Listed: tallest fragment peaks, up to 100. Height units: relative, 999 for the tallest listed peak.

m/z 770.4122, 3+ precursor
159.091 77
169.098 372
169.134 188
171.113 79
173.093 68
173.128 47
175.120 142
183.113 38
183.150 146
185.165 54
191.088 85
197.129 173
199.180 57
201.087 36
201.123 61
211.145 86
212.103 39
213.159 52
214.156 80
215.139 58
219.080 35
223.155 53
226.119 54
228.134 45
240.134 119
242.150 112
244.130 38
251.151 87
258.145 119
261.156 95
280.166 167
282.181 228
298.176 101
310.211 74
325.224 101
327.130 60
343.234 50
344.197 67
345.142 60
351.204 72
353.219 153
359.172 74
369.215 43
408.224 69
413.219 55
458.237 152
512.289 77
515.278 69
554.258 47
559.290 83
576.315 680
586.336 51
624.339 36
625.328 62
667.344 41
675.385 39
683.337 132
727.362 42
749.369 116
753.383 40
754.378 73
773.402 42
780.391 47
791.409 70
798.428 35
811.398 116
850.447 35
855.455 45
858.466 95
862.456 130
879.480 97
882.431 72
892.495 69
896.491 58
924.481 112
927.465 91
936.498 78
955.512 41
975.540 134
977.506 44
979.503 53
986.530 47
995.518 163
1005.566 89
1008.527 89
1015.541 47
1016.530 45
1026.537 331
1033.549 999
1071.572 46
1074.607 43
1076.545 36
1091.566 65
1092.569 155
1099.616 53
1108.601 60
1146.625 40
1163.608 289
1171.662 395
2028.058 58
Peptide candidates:
1. APLAGTVTSVEHIPGGFVPAFNK (almost certain)
Elemental formula: C107H165N27O30 | Calculated monoisotopic mass: 2308.2216 Da | Precursor error: -2.9 ppm | Bond coverage: 15 of 22 | Source protein: Phosphatidylserine decarboxylase proenzyme (psd, A0ABY3YX65) | Protein positions: 108-130 | Organism: Streptomyces rimosus | Stretches of unproven order: A1-P2, G5-V7, T8-S9, V10-E11, G16-F17, N22-K23
Assignments:
y2 261.156
y3 408.224
y4++ 240.134
y5 576.315
y6 675.385
y8 879.480
y9 936.498
y10 1033.549
y11 1146.625
y16++ 850.447
y20 2028.058
b2 169.098
b3 282.181
b4 353.219
b9 798.428
b11 1026.537
b12 1163.608
y2-NH3 244.130
y5-NH3 559.290
y8-NH3 862.456
y10-NH3 1016.530
y15-NH3++ 791.409
b11-H2O 1008.527
b18-H2O++ 858.466
a4 325.224
internal VP-CO 169.134
internal TV-CO 173.128
internal TV-H2O 183.113
internal PL-CO 183.150
internal VP 197.129
internal TV 201.123
internal PL 211.145
internal PGG 212.103
internal HI-CO 223.155
internal LAG 242.150
internal HI 251.151
internal GTV 258.145
internal FVP 344.197
internal PGGF 359.172
internal PGGFV 458.237

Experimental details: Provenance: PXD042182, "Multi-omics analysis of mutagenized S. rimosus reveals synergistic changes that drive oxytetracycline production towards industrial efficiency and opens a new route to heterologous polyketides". The material is from Streptomyces rimosus subsp. rimosus. The digesting enzyme was trypsin. Spectra were acquired on Q Exactive HF. Fragment m/z values are singly charged equivalents where a charge could be assigned, and as recorded otherwise.